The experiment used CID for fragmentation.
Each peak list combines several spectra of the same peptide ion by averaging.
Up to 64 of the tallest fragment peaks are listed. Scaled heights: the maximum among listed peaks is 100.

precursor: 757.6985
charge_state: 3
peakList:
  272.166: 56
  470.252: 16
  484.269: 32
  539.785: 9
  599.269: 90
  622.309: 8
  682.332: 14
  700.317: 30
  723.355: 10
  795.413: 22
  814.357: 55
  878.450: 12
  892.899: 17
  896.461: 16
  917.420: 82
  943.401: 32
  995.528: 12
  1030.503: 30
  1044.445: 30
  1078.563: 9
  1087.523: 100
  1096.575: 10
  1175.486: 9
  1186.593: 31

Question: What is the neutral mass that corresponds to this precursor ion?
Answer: Taking the proton mass 1.00728 off the m/z and then multiplying by 3 gives 2270.074 Da.

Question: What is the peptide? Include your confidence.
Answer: ELINPDITVTMTENTPDDPR (confident, 99%)

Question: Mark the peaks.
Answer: y2 = 272.166, b4 = 470.252, y5 = 599.269, b6 = 682.332, y6 = 700.317, b7 = 795.413, y7 = 814.357, b8-H2O = 878.450, y16-NH3++ = 892.899, b8 = 896.461, y8 = 943.401, b9 = 995.528, y9 = 1044.445, b10-H2O = 1078.563, b10 = 1096.575, y10 = 1175.486

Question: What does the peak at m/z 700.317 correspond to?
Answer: The annotation at m/z 700.317 is y6, which stands for the last 6 residues (TPDDPR), charge 1+.

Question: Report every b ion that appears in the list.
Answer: b4, b6, b7, b8, b9 and b10.

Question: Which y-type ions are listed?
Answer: y2, y5, y6, y7, y8, y9 and y10.